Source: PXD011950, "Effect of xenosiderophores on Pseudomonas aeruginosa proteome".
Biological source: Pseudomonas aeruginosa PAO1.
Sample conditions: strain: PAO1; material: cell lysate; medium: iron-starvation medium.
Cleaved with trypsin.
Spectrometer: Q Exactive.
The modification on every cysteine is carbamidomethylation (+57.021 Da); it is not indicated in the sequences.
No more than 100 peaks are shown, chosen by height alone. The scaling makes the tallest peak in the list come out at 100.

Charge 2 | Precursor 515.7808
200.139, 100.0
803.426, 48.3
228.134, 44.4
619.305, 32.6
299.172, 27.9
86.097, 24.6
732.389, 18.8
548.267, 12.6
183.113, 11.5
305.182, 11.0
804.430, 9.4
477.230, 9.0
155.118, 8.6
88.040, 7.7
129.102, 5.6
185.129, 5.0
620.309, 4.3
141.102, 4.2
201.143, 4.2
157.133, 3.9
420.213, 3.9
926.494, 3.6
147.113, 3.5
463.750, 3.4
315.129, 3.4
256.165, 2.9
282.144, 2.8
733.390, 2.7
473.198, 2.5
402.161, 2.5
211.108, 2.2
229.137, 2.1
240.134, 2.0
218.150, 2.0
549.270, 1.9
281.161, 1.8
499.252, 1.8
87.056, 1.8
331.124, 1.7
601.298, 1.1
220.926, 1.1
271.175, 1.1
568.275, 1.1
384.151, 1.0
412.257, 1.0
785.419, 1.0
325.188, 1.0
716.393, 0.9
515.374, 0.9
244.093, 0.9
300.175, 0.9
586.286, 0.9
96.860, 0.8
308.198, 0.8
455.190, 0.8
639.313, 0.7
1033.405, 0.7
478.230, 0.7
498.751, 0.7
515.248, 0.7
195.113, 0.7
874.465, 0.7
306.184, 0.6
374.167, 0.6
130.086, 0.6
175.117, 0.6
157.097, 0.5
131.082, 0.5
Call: NIAIAAGDSAK (prob. 0.99)
Modified residues: none
Formula: C43H75N13O16
Theoretical neutral mass: 1029.5455 Da
Share of listed intensity explained: 88%
Cleavages seen: 9 of 10
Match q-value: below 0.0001
Protein: B-type flagellin (fliC, P72151)
Location: 209-219
Species: Pseudomonas aeruginosa
Neutral mass: 1029.547 Da
Stretches of unproven order: N1-I2
Annotated peaks:
86.10,Imm-L/I
87.06,a1
88.04,Imm-D
129.10,y1-H2O
130.09,y1-NH3
147.11,y1
157.13,int(IA-CO)
185.13,int(IA)
200.14,a2
201.14,a2 M+1
211.11,b2-NH3
218.15,y2
228.13,b2
229.14,b2 M+1
244.09,int(AGD)
256.17,int(AIA)
271.18,a3
281.16,b3-H2O
282.14,b3-NH3
299.17,b3
300.18,b3 M+1
305.18,y3
306.18,y3 M+1
315.13,int(AAGD)
331.12,int(AGDS)
412.26,b4
420.21,y4
477.23,y5
478.23,y5 M+1
548.27,y6
549.27,y6 M+1
601.30,y7-H2O
619.31,y7
620.31,y7 M+1
732.39,y8
733.39,y8 M+1
785.42,y9-H2O
803.43,y9
804.43,y9 M+1